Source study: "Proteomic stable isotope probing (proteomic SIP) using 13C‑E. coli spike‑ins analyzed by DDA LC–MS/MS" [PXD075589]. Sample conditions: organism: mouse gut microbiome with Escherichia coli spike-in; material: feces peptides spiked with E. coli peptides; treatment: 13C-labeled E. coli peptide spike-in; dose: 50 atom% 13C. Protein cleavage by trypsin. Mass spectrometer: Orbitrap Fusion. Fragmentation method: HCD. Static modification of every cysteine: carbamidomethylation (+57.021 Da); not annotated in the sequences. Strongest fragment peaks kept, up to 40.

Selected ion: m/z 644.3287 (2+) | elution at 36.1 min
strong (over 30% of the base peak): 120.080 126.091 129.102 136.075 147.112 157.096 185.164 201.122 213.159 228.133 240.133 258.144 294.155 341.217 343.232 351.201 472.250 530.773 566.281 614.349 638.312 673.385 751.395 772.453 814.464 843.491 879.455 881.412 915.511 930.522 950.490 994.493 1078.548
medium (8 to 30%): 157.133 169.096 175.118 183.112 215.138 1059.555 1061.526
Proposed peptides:
1) VGHLDFFPNGGK 90%
Calculated mass: 1286.6408 Da
Precursor error: +1.6 ppm
Explained intensity: 25%
Cleavages seen: 5 of 11
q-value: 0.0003
Precursor neutral mass: 1286.643 Da
Labelled peaks:
120.080,imm F
129.102,a2+
147.112,y1+
157.096,b2+
294.155,b3+
472.250,y5+
566.281,y10++
881.412,y8+
994.493,y9+